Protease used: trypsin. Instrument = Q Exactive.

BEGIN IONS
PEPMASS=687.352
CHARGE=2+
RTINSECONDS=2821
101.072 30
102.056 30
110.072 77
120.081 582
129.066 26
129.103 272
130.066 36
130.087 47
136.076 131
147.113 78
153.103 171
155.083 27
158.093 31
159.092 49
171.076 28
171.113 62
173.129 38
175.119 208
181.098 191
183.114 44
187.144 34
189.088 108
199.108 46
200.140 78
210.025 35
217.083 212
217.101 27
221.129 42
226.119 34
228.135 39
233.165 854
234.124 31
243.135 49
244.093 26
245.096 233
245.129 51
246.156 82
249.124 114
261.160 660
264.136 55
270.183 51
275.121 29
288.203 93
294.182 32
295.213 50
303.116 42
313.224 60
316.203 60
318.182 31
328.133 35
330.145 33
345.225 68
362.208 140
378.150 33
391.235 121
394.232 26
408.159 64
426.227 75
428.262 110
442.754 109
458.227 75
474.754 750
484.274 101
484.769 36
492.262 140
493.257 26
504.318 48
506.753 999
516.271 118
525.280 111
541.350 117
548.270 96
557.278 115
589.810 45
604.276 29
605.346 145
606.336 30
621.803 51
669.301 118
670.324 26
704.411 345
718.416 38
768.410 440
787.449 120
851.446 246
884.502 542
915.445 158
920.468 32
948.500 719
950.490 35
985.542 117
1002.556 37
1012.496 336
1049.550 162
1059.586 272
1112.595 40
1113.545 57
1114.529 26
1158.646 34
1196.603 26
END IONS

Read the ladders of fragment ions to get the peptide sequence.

The precursor ion (m/z 687.352, charge 2+) has a neutral mass of 1372.689 Da.

y series read C-terminus first; origin at water plus a proton (19.018):
y1 175.119: +156.101 = R
y2 246.156: +71.037 = A
y3 345.225: +99.069 = V
y4 492.262: +147.037 = M(+15.99)
y5 605.346: +113.084 = L/I
y6 768.410: +163.064 = Y
y7 915.445: +147.035 = M(+15.99)
y8 1012.496: +97.051 = P
y9 1113.545: +101.049 = T
Intact peptide (MH+) less the final y ion: 260.15 = perhaps F + L/I (order unknown)

Take a proton (1.007) as the start and read the b series from the N-terminus:
b2 261.160: +260.153 = perhaps F + L/I (order unknown)
b3 362.208: +101.048 = T

Together the steps give [260.153 Da]TPM[Oxidation]YLM[Oxidation]VAR, with each open stretch written as its mass. Each L may be isoleucine.

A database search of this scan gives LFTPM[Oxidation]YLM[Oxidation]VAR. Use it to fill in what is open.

- LF: calculated 260.152, observed 260.153
Total: 1372.688 Da calculated, 1372.689 Da from the precursor.

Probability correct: 99%
Interpreted peaks: [(120.08, "immonium F"), (136.08, "immonium Y"), (158.09, "y1-NH3"), (171.11, "int. VA"), (175.12, "y1"), (181.10, "int. TP-H2O"), (199.11, "int. TP"), (217.10, "int. PM[Oxidation]-CO"), (221.13, "int. FT-CO"), (233.17, "a2"), (245.10, "int. PM[Oxidation]"), (246.16, "y2"), (249.12, "int. FT"), (261.16, "b2"), (345.23, "y3"), (362.21, "b3"), (408.16, "int. PM[Oxidation]Y"), (426.23, "y7-CH4SO++"), (428.26, "y4-CH4SO"), (458.23, "y7++"), (474.75, "y8-CH4SO++"), (492.26, "y4"), (506.75, "y8++"), (525.28, "y9-CH4SO++"), (541.35, "y5-CH4SO"), (548.27, "y9-H2O++"), (557.28, "y9++"), (605.35, "y5"), (621.80, "y10-H2O++"), (704.41, "y6-CH4SO"), (768.41, "y6"), (851.45, "y7-CH4SO"), (915.45, "y7"), (948.50, "y8-CH4SO"), (1012.50, "y8"), (1049.55, "y9-CH4SO"), (1113.55, "y9")]